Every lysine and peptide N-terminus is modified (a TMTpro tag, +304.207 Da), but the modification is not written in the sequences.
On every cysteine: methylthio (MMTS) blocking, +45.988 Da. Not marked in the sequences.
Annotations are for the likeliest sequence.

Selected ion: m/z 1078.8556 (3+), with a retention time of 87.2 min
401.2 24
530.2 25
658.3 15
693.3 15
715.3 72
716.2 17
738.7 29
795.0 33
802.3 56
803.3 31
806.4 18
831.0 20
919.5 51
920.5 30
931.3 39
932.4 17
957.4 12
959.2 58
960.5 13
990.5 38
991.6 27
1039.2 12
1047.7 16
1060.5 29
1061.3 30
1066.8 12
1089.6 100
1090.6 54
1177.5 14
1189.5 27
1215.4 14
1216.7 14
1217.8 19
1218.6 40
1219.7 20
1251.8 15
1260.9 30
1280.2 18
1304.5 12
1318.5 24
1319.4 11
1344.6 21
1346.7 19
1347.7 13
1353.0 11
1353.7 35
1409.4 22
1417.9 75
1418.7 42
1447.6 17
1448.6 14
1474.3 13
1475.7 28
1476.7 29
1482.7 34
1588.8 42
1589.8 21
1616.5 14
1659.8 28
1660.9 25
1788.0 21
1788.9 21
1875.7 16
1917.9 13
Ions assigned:
401.2: y3+
530.2: y4+
658.3: y5+
715.3: y6+
802.3: y7+
931.3: y8+
1060.5: y9+
1189.5: y10+
1318.5: y11+
1447.6: y12+
1215.4: y21++
693.3: b4+
806.4: b5+
919.5: b6+
990.5: b7+
1089.6: b8+
1218.6: b9+
1346.7: b10+
1475.7: b11+
1588.8: b12+
795.0: b12++
1659.8: b13+
1788.0: b14+
959.2: b15++
1260.9: b20++
1353.0: b22++
1417.9: b23++
1482.7: b24++
1251.8: b20-H2O++
1280.2: b21-H2O++
716.2: y6+ 13C
803.3: y7+ 13C
920.5: b6+ 13C
932.4: y8+ 13C
991.6: b7+ 13C
1090.6: b8+ 13C
1219.7: b9+ 13C
1319.4: y11+ 13C
1347.7: b10+ 13C
1448.6: y12+ 13C
1476.7: b11+ 13C
1589.8: b12+ 13C
1660.9: b13+ 13C
1788.9: b14+ 13C
Proposed peptide: TSAELLAVEQELAQEEEEESGQEEPR (secure)
Calculated monoisotopic mass: 3233.5384 Da
Error: +2.0 ppm
Share of listed intensity explained: 78%
Cleavages seen: 21 of 25
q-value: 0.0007
Protein: Protein WWC2 (WWC2, Q6AWC2)
Position in protein: 864-889
Organism: Homo sapiens
Order not shown by the fragments: T1-E4, P25-R26

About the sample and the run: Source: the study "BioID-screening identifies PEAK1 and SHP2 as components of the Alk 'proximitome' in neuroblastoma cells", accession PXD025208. Sample source (organism): Homo sapiens. Sample details: strain: neuroblastoma cell line expressing inducible ALK-BirA*; material: cells; extract: streptavidin pull-down of biotinylated proteins. Digestion enzyme: trypsin. Spectra were recorded on Orbitrap Fusion Lumos using CID fragmentation. Fragment masses are of low resolution, good to about 0.5 m/z.